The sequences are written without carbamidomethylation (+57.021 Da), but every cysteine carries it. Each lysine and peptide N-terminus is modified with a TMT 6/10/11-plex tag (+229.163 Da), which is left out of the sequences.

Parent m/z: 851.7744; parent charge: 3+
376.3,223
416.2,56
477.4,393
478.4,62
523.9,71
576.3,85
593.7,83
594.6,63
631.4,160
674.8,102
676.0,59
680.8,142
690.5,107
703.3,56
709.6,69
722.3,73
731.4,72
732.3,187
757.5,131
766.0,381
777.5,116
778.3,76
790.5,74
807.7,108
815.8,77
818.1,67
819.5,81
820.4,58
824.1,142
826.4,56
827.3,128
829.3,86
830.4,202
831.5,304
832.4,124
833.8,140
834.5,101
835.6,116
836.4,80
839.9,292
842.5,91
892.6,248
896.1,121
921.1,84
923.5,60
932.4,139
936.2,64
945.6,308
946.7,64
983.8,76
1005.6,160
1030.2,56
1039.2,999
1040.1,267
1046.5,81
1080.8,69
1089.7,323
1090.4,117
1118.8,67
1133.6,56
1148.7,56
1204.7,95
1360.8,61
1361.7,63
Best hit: CDPETITSAGSSLLDSNVTK
Est. probability: 99%
Modifications: only the fixed ones | Calculated mass: 2552.3045 Da | Precursor error: -1.2 ppm | Matched intensity: 56% | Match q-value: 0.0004 | Species: Homo sapiens | Observed mass: 2552.301 Da
Explained peaks: b18++ at 1039.2; y2 at 477.4; b13-H2O++ at 766.0; b19++ at 1089.7; b6 at 945.6; b14++ at 831.5; y6 at 892.6; y1 at 376.3; b10++ at 631.4; y7 at 1005.6; b16++ at 932.4; y5 at 777.5; y4 at 690.5; b11++ at 674.8; b9 at 1204.7; y3 at 576.3; b7 at 1046.5; b4 at 731.4; b19-H2O++ at 1080.8; b12-H2O++ at 709.6; y8 at 1118.8; b6 iso1 at 946.7; y2 iso1 at 478.4; b16-H2O++ at 923.5; b8 at 1133.6; b18-H2O++ at 1030.2; a4 at 703.3

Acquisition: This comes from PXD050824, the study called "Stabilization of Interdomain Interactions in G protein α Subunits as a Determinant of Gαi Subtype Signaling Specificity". Species: Homo sapiens. The proteins had been digested by trypsin. Instrument = Orbitrap Fusion; fragmentation = CID. Expect fragment mass errors of up to 0.5 m/z.